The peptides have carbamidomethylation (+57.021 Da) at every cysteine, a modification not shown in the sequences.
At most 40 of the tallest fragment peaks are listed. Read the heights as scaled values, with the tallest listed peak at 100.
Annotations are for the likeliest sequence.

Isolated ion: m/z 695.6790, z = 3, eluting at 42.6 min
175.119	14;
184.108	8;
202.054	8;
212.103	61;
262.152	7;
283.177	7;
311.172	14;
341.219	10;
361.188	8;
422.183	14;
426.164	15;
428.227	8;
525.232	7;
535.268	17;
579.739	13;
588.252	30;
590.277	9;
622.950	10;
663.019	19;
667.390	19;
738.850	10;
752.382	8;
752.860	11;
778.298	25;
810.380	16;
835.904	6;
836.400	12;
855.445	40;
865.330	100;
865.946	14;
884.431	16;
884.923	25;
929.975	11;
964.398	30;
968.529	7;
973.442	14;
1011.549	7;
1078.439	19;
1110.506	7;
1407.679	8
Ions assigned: 175.119 y1 +R, 855.445 y7, 428.227 y7(2+), 968.529 y8 +I
Possible sequences:
#1 TNDANSCQIIIPQNQVNR (60%)
Measured neutral mass: 2084.015 Da

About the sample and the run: Sample from Mus musculus. Experimental condition: strain: C57; material: sensorimotor cortex homogenate; treatment: monomeric alpha-synuclein (control); time: 3 months post-injection; extract: phosphopeptide enrichment (PolyMAC). Protein cleavage by trypsin. These are HCD spectra acquired on Orbitrap Fusion Lumos.